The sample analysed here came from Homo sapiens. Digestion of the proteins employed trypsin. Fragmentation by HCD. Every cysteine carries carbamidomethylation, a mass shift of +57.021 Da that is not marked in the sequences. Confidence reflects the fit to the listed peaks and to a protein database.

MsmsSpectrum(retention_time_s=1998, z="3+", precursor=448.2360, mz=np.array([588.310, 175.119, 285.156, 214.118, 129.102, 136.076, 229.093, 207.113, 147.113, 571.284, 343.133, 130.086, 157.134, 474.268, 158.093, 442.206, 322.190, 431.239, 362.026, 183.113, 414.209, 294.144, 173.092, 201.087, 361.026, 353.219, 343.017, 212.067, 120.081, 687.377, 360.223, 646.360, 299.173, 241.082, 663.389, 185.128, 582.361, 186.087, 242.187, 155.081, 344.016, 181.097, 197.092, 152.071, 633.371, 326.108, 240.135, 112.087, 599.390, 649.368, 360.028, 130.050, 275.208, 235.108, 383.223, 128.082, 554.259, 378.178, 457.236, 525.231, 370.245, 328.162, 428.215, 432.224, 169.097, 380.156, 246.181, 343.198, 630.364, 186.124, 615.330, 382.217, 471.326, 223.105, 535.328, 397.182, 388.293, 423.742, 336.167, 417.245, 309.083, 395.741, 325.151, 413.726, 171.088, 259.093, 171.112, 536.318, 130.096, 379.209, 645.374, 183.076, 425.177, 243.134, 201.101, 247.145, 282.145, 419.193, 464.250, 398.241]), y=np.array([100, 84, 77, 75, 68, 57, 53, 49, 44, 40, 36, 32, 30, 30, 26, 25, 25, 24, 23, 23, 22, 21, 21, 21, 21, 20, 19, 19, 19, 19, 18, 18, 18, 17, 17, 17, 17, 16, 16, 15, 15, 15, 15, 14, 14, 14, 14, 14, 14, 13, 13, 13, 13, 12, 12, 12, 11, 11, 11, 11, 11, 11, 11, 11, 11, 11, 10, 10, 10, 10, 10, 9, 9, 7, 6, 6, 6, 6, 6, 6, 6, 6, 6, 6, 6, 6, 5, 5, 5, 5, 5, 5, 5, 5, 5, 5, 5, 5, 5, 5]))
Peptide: VNAIEEVNNNVK
P(correct): 0.99
Formula: C56H95N17O21
Monoisotopic mass: 1341.6888 Da
Share of listed intensity explained: 37%
Backbone bonds with an ion: 9 of 11
Taxon: Homo sapiens
Observed mass: 1341.686 Da
Order taken from the database: V1-N2
Annotated peaks: 147.113: y1, 246.181: y2, 360.223: y3, 474.268: y4, 588.310: y5, 687.377: y6, 214.118: b2, 285.156: b3, 398.241: b4, 129.102: y1-H2O, 130.086: y1-NH3, 343.198: y3-NH3, 457.236: y4-NH3, 571.284: y5-NH3, 197.092: b2-NH3, 186.124: a2, 370.245: a4, 299.173: internal NAI, 328.162: internal VNN, 343.133: internal NNN, 428.215: internal NAIE, 442.206: internal VNNN